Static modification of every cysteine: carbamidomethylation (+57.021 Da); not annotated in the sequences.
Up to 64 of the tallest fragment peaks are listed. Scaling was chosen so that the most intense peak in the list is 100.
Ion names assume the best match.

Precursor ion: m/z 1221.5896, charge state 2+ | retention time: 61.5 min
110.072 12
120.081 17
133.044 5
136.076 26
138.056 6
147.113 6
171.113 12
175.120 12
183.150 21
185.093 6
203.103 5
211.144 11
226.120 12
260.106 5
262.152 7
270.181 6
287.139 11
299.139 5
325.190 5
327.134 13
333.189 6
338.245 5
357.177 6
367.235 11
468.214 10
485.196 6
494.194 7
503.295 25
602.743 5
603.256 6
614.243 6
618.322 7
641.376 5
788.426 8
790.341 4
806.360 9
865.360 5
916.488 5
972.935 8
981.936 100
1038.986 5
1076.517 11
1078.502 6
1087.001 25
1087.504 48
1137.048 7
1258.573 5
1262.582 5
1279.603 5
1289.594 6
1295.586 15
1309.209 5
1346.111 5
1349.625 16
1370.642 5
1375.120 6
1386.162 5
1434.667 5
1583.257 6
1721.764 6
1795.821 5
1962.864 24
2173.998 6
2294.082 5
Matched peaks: 175.120 = y1, 262.152 = y2, 333.189 = y3, 503.295 = y5, 618.322 = y6, 788.426 = y8, 916.488 = y9, 1076.517 = y10, 1349.625 = y12, 1721.764 = y15, 1962.864 = y18, 981.936 = y18++, 1087.001 = y20++, 171.113 = b2, 270.181 = b3, 367.235 = b4, 972.935 = y18-H2O++, 1078.502 = y20-NH3++, 183.150 = internal-PL-CO, 211.144 = internal-PL, 357.177 = internal-DGLA, 614.243 = internal-PGSNEE, 133.044 = C(cam) immonium, 1087.504 = y20++ 13C
Proposed peptide: GLVPLPGSNEESWCQGLDGLASR
Posterior probability: 99%
Formula: C104H164N30O36S; Calculated monoisotopic mass: 2441.1645 Da; Error: +0.1 ppm; Bond coverage: 14 of 22; Neutral mass: 2441.165 Da; Order taken from the database: G1-L2, P6-S8, N9-E11, S12-W13, G16-L17, G19-L20

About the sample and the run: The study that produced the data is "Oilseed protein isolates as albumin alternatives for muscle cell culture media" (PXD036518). Sample conditions: organism: Brassica napus; material: rapeseed protein isolate; extract: alkaline extraction, acid precipitation, soluble at pH 7.2, ultrafiltration 3 kDa. Digested with trypsin. Fragment spectra were generated by HCD and measured on Orbitrap Exploris 480.